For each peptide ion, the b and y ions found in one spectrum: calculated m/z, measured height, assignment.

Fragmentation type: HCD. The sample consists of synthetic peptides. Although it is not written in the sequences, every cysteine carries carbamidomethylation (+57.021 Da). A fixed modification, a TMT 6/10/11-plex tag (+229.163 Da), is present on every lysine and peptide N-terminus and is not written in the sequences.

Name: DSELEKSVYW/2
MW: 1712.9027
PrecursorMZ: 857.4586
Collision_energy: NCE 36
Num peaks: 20
205.097 60 y1
345.197 330 b1
368.160 70 y2
432.229 120 b2
561.272 480 b3
580.832 410 b6++
624.348 999 b7++
673.882 699 b8++
674.356 470 b4
755.414 539 b9++
803.398 500 b5
911.519 190 y5
1040.561 100 y6
1153.646 90 y7
1160.656 70 b6
1247.688 50 b7
1282.688 20 y8
1346.757 20 b8
1369.720 140 y9
1509.820 10 b9

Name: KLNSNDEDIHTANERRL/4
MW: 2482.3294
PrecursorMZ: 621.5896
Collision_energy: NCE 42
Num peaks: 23
132.102 50 y1
222.656 70 y3++
288.203 40 y2
294.218 100 b1++
350.760 30 b2++
407.781 90 b3++
444.304 50 y3
451.297 40 b4++
498.770 200 y8++
508.319 70 b5++
542.295 20 b10+++
555.312 170 y9++
565.832 290 b6++
587.428 50 b1
612.826 70 y10++
630.353 80 b7++
677.347 70 y11++
687.867 999 b8++
732.719 40 b15+++
744.409 100 b9++
758.427 70 y6
812.938 30 b10++
859.474 60 y7

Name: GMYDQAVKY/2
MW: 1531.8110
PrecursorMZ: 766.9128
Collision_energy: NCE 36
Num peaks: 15
287.192 200 b1
418.232 270 b2
539.339 480 y2
581.295 150 b3
638.407 230 y3
676.376 310 b8++
696.322 999 b4
709.445 190 y4
824.381 380 b5
837.503 330 y5
895.418 519 b6
952.530 130 y6
994.487 320 b7
1115.593 90 y7
1246.634 40 y8

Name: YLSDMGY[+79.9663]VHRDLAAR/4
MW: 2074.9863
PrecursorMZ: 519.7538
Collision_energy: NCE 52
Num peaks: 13
175.119 539 y1
246.156 70 y2
317.193 70 y3
351.206 30 y6++
393.234 999 b1
419.736 70 y7++
430.277 300 y4
469.270 30 y8++
506.318 230 b2
545.304 150 y5
593.350 110 b3
619.296 20 y10++
708.377 250 b4